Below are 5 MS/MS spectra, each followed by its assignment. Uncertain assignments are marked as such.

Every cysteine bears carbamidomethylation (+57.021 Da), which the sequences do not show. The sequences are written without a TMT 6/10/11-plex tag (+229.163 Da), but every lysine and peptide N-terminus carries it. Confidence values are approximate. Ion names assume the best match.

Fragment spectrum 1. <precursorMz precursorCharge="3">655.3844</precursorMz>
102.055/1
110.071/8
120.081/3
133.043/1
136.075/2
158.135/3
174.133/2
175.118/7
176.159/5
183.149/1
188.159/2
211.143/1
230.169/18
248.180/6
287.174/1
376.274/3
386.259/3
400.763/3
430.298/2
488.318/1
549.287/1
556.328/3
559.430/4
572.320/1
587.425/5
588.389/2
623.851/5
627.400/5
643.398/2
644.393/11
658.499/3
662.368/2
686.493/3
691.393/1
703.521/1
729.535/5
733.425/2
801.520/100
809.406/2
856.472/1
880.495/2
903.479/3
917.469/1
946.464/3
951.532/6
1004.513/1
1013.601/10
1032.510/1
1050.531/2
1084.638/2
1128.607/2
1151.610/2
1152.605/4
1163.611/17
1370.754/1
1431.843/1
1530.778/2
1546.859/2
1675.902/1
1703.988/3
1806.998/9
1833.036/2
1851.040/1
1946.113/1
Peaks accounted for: 733.425 -> y4; 880.495 -> y5 +F; 951.532 -> y6 +A; 1163.611 -> y8 +PD; 587.425 -> b1 +K; 686.493 -> b2 +V; 801.520 -> b3 +D; 1013.601 -> b5 +PD; 1084.638 -> b6 +A; 1703.988 -> b9 +FKD; 1833.036 -> b10 +E; 559.430 -> a1; 658.499 -> a2; 691.393 -> int(DAFK); 903.479 -> int(PDAFKD); 102.055 -> E immonium; 120.081 -> F immonium; 230.169 -> tag ion
First choice: KVDPDAFKDEL
Est. probability: 95%
Calculated monoisotopic mass: 1963.1235 Da
Taxon: Nematostella vectensis
Order not shown by the fragments: P4-D5, K8-D9

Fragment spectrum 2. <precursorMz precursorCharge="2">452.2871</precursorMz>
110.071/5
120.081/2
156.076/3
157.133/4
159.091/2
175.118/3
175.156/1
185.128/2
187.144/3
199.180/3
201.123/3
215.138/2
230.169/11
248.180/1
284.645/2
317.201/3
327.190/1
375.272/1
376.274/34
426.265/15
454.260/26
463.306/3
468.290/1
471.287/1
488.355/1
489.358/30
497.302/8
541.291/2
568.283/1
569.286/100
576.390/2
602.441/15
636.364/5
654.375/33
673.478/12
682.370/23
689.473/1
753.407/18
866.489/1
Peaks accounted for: none made
First choice: no confident match

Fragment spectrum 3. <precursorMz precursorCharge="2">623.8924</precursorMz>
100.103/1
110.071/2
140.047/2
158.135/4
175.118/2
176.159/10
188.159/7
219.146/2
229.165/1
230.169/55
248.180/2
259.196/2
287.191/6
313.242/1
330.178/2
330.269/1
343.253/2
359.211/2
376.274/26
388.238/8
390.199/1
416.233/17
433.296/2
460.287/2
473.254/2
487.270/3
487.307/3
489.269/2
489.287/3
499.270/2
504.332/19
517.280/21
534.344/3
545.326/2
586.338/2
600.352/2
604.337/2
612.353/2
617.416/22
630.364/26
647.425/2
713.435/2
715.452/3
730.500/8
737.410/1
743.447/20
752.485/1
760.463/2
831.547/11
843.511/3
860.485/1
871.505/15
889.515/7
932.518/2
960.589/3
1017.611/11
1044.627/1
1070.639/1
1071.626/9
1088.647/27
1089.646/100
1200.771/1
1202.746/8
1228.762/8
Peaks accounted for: 376.274 -> y1 +K; 504.332 -> y2 +Q; 617.416 -> y3 +L; 730.500 -> y4 +I; 831.547 -> y5 +T; 960.589 -> y6 +E; 287.191 -> b1 +G; 416.233 -> b2 +E; 517.280 -> b3 +T; 630.364 -> b4 +I; 743.447 -> b5 +L; 871.505 -> b6 +Q; 487.307 -> y2-NH3; 499.270 -> b3-H2O; 612.353 -> b4-H2O; 259.196 -> a1; 388.238 -> a2; 489.287 -> a3; 715.452 -> a5; 843.511 -> a6; 230.169 -> tag ion
First choice: GETILQK
Est. probability: 95%
Calculated monoisotopic mass: 1245.7698 Da
Order not shown by the fragments: none

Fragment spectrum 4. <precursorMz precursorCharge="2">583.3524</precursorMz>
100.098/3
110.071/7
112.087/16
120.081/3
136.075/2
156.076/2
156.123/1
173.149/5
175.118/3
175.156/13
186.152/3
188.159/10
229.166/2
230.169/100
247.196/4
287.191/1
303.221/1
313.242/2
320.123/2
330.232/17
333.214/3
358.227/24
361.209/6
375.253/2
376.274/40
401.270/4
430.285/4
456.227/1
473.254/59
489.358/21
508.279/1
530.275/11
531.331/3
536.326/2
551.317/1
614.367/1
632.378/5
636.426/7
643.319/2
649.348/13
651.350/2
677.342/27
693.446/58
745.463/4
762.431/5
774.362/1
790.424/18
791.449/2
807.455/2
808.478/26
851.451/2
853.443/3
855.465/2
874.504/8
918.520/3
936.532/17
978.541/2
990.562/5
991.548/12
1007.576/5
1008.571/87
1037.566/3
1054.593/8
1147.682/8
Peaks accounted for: 376.274 -> y1 +K; 489.358 -> y2 +L; 636.426 -> y3 +F; 693.446 -> y4 +G; 287.191 -> b1 +G; 473.254 -> b3 +EG; 530.275 -> b4 +G; 677.342 -> b5 +F; 790.424 -> b6 +L; 649.348 -> a5; 762.431 -> a6; 120.081 -> F immonium; 230.169 -> tag ion
First choice: GEGGFLK
Est. probability: 50%

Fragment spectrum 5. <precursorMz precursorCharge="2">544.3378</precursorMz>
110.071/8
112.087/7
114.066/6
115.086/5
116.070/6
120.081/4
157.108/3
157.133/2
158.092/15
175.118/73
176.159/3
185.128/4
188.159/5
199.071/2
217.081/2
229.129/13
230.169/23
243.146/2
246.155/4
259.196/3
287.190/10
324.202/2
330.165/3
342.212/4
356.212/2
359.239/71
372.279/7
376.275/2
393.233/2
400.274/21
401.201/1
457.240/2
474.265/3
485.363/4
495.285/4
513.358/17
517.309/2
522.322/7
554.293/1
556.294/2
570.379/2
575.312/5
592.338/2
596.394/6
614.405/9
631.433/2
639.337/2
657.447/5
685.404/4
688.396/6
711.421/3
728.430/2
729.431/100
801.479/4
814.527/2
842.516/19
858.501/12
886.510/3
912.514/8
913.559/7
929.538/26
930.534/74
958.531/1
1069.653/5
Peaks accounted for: 175.118 -> y1 +R; 246.155 -> y2 +A; 359.239 -> y3 +I; 474.265 -> y4 +D; 575.312 -> y5 +T; 688.396 -> y6 +I; 400.274 -> b2 +AV; 513.358 -> b3 +I; 614.405 -> b4 +T; 729.431 -> b5 +D; 842.516 -> b6 +I; 913.559 -> b7 +A; 157.108 -> y1-H2O; 158.092 -> y1-NH3; 229.129 -> y2-NH3; 342.212 -> y3-NH3; 457.240 -> y4-NH3; 596.394 -> b4-H2O; 711.421 -> b5-H2O; 372.279 -> a2; 485.363 -> a3; 157.133 -> int(IA-CO); 185.128 -> int(IA); 199.071 -> int(TD-H2O); 217.081 -> int(TD); 330.165 -> int(ITD); 401.201 -> int(TDIA); 112.087 -> R-NH3 immonium; 230.169 -> tag ion
First choice: AVITDIAR
Est. probability: 40%
Could also be: AIVTDIAR, 35%
The peaks leave doubt about the order of one residue pair.

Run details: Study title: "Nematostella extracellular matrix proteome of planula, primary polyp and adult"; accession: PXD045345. This one is from Nematostella vectensis. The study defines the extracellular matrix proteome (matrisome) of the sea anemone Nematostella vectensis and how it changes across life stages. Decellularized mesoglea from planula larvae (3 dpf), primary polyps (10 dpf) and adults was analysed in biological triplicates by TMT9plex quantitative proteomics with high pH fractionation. Proteolysis: trypsin. Run on Q Exactive.